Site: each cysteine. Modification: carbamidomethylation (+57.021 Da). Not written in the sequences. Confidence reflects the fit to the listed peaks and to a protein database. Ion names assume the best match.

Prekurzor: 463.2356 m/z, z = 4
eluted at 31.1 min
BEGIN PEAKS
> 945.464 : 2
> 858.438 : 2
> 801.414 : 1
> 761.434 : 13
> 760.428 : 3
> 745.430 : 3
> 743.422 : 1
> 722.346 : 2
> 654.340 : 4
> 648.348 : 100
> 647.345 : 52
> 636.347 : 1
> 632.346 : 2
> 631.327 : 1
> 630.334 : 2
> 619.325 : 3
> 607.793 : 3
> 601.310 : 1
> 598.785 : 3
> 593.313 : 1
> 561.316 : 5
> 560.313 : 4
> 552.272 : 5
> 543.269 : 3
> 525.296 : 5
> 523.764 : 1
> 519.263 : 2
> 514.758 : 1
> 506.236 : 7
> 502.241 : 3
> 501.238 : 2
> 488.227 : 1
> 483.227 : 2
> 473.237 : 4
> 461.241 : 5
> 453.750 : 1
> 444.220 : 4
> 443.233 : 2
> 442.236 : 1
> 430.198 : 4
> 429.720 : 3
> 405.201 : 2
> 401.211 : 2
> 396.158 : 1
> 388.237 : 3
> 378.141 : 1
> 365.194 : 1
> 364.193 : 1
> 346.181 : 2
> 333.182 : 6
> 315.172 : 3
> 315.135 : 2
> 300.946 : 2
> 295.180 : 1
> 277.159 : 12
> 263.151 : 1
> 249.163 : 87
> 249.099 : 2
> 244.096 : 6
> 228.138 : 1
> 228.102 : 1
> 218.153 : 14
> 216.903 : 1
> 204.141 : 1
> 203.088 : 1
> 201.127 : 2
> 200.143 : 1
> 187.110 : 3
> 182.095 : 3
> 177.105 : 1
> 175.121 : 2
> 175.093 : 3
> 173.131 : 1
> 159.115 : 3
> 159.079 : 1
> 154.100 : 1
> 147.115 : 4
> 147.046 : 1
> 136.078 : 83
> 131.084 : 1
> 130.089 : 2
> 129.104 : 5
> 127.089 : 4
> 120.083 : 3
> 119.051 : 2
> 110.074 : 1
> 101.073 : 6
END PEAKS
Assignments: 175.121: y1; 388.237: y3; 525.296: y4; 263.151: y4++; 654.340: y5; 801.414: y6; 401.211: y6++; 858.438: y7; 429.720: y7++; 945.464: y8; 473.237: y8++; 523.764: y9++; 552.272: y10++; 506.236: b4; 619.325: b5; 598.785: b11++; 488.227: b13+++; 514.758: y9-H2O++; 543.269: y10-H2O++; 607.793: y11-NH3++; 442.236: b4-CH4SO; 601.310: b5-H2O; 365.194: b6-H2O++; 444.220: b8-H2O++; 101.073: imm(Q); 110.074: imm(H); 120.083: imm(F)
Suggested sequence: KM[+15.9949]TELQGTSGFEHNVR, probability 90%
Calculated monoisotopic mass: 1848.8788 Da
Precursor error: +18.6 ppm
Matched intensity: 13%
Cleavages seen: 11 of 15
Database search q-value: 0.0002
From protein: Glutamyl aminopeptidase (pepA, A0AAW8R9U3)
Location: 11-26
Stretches of unproven order: K1-E4, N14-V15

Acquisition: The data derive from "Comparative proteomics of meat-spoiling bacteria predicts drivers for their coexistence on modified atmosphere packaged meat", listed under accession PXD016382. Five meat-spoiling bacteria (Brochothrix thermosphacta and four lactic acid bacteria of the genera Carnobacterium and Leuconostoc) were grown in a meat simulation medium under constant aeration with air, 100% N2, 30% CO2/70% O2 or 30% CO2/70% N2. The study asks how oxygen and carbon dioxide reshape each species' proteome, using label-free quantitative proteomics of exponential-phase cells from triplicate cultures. Sample conditions: material: bacterial cells; medium: meat simulation medium; time: exponential growth phase. Digested with trypsin. The spectra come from Q Exactive HF-X, and fragmentation was by HCD.